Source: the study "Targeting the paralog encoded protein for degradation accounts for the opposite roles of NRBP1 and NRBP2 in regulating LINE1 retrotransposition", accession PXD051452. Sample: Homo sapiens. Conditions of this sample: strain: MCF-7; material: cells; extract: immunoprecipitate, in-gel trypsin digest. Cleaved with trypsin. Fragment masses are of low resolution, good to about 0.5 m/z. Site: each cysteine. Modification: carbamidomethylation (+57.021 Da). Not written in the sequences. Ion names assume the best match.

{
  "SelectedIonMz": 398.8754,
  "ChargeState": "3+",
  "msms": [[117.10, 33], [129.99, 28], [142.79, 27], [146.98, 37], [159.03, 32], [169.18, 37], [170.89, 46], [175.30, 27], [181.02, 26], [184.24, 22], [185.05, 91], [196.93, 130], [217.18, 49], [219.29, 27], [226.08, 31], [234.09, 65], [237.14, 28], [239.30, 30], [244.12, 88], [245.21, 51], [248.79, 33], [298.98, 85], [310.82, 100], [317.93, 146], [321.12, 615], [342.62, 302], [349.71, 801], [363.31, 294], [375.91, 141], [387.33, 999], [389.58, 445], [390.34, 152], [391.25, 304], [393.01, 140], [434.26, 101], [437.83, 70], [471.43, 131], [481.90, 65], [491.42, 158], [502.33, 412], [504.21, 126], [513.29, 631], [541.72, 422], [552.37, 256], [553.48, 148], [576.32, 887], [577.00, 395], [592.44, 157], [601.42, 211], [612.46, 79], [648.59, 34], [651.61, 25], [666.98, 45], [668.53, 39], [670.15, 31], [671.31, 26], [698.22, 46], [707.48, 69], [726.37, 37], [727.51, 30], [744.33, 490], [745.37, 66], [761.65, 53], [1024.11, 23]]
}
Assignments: 159.03 -> a2; 169.18 -> b2-H2O; 217.18 -> y2-NH3; 226.08 -> b3-H2O; 234.09 -> y2; 244.12 -> b3; 317.93 -> y8+++; 321.12 -> y3; 391.25 -> b4; 393.01 -> precursor-H2O+++; 437.83 -> b8++; 504.21 -> b5; 592.44 -> y5
Candidate peptides: {"EGGFIVRDSSK": "90%"}
Modifications: none
Molecular formula: C51H83N15O18
Theoretical neutral mass: 1193.6041 Da
Error: +0.3 ppm
Share of listed intensity explained: 17%
Bonds covered: 6 of 10
Protein: Tyrosine-protein kinase BTK (BTK, Q06187)
Protein positions: 301-311
Taxon: Homo sapiens
Measured neutral mass: 1193.604 Da
Order taken from the database: E1-G3, R7-D8, S10-K11